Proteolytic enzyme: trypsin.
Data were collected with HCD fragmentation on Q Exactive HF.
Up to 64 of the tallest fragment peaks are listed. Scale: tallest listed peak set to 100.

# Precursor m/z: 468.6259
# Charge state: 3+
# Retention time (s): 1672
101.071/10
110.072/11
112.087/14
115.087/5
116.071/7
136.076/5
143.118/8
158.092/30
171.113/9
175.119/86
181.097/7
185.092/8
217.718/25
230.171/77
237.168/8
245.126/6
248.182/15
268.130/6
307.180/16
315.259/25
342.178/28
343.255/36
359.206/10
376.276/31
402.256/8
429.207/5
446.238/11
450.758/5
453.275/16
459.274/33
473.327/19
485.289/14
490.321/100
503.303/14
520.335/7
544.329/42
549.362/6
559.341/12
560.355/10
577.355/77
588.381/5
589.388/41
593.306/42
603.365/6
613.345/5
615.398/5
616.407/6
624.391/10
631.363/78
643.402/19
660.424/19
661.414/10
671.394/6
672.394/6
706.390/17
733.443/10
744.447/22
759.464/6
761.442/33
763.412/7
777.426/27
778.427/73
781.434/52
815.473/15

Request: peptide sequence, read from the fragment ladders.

The neutral mass calculated from the precursor m/z 468.6259 and charge 3+ is 1402.856 Da.

y ions read from the C-terminal end; the starting point is water plus a proton (19.018):
y1 376.276: +357.258 = K(+229.16)
y2 490.321: +114.045 = N
y3 589.388: +99.067 = V
y4 660.424: +71.036 = A
Delta (MH+ - last y): 743.44 = residues not identified by this step

b ions read from the N-terminal end; the starting point is a proton (1.007):
b2 402.256: +401.249 = maybe A + T, after taking off the terminal +229.16; order not shown
b3 503.303: +101.047 = T
b4 631.363: +128.060 = Q
b5 744.447: +113.084 = L/I

Result: <401.249>TQLAVNK(+229.16), incomplete where a mass is shown. Any L could be I.

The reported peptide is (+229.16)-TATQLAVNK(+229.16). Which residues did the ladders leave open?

Gap 401.249 -> (+229.16)-TA (401.248)
The peptide's calculated mass is 1402.855 Da.

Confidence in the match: 0.99
Fragment assignments:
| m/z | ion |
|---|---|
| 490.321 | y2 |
| 631.363 | b4 |
| 230.171 | intact tag |
| 589.388 | y3 |
| 376.276 | y1 |
| 744.447 | b5 |
| 643.402 | y4-NH3 |
| 660.424 | y4 |
| 485.289 | b3-H2O |
| 503.303 | b3 |
| 101.071 | imm(Q) |
| 402.256 | b2 |
| 603.365 | a4 |